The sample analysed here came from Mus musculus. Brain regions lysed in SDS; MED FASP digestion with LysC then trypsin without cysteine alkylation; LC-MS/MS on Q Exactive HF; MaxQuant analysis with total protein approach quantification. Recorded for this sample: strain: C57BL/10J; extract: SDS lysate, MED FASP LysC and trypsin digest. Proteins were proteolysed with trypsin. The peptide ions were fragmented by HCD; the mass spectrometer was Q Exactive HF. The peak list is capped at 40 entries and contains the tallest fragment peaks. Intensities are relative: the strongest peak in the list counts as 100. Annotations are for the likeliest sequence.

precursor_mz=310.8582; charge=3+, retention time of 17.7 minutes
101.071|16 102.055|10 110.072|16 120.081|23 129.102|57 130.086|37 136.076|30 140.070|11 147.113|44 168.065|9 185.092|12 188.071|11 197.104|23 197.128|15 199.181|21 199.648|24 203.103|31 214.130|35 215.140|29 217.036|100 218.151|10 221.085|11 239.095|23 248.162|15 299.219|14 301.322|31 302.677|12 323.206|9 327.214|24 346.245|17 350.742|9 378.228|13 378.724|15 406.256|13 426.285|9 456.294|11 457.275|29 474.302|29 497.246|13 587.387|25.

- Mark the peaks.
  147.113 -> y(1) | 218.151 -> y(2) | 346.245 -> y(3) | 474.302 -> y(4) | 587.387 -> y(5) | 350.742 -> y(6)++ | 457.275 -> b(4) | 129.102 -> y(1)-H2O | 130.086 -> y(1)-NH3 | 456.294 -> y(4)-H2O | 406.256 -> y(7)-H2O++ | 203.103 -> a(2) | 101.071 -> imm Q | 102.055 -> imm E

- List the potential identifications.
  TELIQKAK
Confidence: 99%